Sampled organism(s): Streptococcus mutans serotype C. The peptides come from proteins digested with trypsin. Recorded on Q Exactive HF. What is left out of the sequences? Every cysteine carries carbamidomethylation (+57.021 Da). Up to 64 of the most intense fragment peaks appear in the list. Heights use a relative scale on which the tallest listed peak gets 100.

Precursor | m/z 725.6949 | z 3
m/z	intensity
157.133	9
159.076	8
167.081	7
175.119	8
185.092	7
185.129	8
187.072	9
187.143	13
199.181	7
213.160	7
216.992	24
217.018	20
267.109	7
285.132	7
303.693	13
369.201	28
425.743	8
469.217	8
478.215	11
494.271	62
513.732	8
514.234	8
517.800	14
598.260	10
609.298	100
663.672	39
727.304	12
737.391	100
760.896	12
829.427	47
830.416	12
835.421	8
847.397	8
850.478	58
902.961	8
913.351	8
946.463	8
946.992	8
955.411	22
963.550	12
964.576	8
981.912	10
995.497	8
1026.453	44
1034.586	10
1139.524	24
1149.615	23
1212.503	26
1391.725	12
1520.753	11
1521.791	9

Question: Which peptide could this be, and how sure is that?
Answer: ADPSFHEELDALLKDYVGR
Match probability: 99%

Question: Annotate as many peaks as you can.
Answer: {"175.119": "y1", "494.271": "y4", "609.298": "y5", "737.391": "y6", "369.201": "y6^2+", "850.478": "y7", "425.743": "y7^2+", "963.550": "y8", "1034.586": "y9", "517.800": "y9^2+", "1149.615": "y10", "1391.725": "y12", "760.896": "y13^2+", "829.427": "y14^2+", "902.961": "y15^2+", "946.463": "y16^2+", "663.672": "y17^3+", "187.072": "b2", "913.351": "b8", "1026.453": "b9", "513.732": "b9^2+", "1212.503": "b11", "159.076": "a2", "157.133": "int AL-CO", "167.081": "int PS-H2O", "185.092": "int PS", "185.129": "int AL", "267.109": "int HE", "285.132": "int FH", "469.217": "int PSFH", "598.260": "int PSFHE", "727.304": "int PSFHEE", "514.234": "b9^2+ 13C"}